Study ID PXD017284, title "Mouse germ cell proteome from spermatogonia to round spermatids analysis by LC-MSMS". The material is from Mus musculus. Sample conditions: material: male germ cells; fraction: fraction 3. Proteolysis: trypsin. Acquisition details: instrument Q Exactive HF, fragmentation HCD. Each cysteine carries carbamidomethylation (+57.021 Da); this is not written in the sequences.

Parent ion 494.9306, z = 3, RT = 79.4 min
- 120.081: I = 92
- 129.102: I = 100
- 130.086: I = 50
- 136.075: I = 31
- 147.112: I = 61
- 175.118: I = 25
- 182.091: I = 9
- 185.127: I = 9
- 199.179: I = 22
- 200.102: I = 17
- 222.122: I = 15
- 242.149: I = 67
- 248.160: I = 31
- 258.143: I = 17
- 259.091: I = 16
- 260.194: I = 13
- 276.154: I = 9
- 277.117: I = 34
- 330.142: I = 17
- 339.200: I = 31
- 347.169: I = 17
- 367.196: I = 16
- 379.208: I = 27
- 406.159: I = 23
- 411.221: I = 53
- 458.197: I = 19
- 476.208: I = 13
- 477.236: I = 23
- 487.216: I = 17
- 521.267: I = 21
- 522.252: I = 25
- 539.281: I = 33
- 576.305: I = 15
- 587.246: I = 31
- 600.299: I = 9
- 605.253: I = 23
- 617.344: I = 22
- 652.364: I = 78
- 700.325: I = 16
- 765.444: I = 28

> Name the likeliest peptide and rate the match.
QAFEEIILQYTK
Confidence in the match: 99%
Also possible: nothing close

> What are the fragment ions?
- 129.102: y1-H2O
- 120.081: immonium F
- 652.364: y5
- 242.149: LQ internal
- 147.112: y1
- 411.221: y3
- 130.086: y1-NH3
- 277.117: FE internal
- 539.281: y4
- 587.246: b5-H2O
- 248.160: y2
- 136.075: immonium Y
- 765.444: y6
- 522.252: y4-NH3
- 406.159: FEE internal
- 605.253: b5
- 521.267: y4-H2O
- 458.197: b4-H2O
- 347.169: b3
- 330.142: b3-NH3
- 200.102: b2
- 259.091: EE internal
- 700.325: b6-H2O
- 476.208: b4
- 182.091: b2-H2O

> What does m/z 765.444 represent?
That peak, m/z 765.444, is y6: the last 6 residues (ILQYTK), charge 1+.

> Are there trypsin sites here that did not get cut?
The peptide contains none.